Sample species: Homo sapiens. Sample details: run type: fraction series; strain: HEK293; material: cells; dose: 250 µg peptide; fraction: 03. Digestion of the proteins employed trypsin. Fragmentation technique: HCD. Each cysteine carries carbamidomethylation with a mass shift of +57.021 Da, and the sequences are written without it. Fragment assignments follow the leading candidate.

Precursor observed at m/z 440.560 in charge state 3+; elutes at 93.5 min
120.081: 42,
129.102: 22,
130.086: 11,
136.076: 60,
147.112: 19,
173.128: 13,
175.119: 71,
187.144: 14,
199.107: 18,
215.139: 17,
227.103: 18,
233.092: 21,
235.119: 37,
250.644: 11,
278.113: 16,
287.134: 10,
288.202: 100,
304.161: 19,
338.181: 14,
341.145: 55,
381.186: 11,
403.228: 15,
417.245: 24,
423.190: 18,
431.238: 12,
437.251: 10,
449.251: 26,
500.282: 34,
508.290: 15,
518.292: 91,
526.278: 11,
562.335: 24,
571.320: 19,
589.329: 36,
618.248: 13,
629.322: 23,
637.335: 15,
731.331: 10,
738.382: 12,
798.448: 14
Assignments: 175.119 = y1 +R | 304.161 = y2 +E | 417.245 = y3 +L | 518.292 = y4 +T | 589.329 = y5 +A | 278.113 = b2 +YN | 618.248 = b5 +PEN | 731.331 = b6 +L | 287.134 = y2-NH3 | 500.282 = y4-H2O | 250.644 = y4-H2O^2+ | 571.320 = y5-H2O | 798.448 = y7-H2O | 187.144 = int(TL-CO) | 199.107 = int(PE-CO) | 215.139 = int(TL) | 227.103 = int(PE) | 341.145 = int(NPE) | 136.076 = Y immonium
Candidates, best first:
  YNPENLATLER: probable, 90%
Theoretical neutral mass: 1318.6517 Da | Bonds covered: 7 of 10 | Organism: Homo sapiens | Order taken from the database: Y1-N2, P3-N5